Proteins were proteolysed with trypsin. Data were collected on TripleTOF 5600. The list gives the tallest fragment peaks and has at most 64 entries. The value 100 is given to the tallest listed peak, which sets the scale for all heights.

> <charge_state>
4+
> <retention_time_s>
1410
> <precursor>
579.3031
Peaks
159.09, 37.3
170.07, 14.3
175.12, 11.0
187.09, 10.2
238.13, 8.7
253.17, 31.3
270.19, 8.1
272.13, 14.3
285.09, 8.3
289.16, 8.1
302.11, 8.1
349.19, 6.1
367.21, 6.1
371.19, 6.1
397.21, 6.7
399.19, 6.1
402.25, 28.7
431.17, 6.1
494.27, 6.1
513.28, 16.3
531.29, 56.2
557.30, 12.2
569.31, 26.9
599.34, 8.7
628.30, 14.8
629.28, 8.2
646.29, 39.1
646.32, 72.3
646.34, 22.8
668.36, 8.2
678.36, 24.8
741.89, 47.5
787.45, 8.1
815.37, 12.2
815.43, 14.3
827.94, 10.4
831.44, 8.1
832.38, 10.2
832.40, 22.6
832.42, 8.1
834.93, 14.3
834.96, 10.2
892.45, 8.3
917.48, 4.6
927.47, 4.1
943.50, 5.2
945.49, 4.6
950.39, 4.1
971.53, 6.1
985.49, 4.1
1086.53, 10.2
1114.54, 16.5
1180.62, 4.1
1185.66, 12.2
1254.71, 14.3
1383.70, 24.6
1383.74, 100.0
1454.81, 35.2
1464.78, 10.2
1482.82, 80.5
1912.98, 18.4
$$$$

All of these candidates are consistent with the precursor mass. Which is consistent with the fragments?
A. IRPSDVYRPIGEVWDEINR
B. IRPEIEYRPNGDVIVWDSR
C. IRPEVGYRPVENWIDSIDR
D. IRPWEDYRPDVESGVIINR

A

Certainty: 99%
Assigned peaks: b12 (1383.74); b13 (1482.82); y5 (646.32); y4 (531.29); b13^2 (741.89); immonium W (159.09); a13 (1454.81); b2-NH3 (253.17); y3 (402.25); b5 (569.31); y6 (832.40); b16 (1912.98); y4-H2O (513.28); y5-H2O (628.30); y13-NH3^2 (815.43); b11 (1254.71); y2-NH3 (272.13); y6-NH3 (815.37); y1 (175.12); b13-H2O (1464.78); b14^2 (834.96); b10^2 (599.34); b15^2 (892.45); y5-NH3 (629.28); b6 (668.36); b2 (270.19); y2 (289.16); WD internal (302.11); b7 (831.44); PIGE internal (397.21); PSDV internal (399.19); b8^2 (494.27); b10-NH3 (1180.62)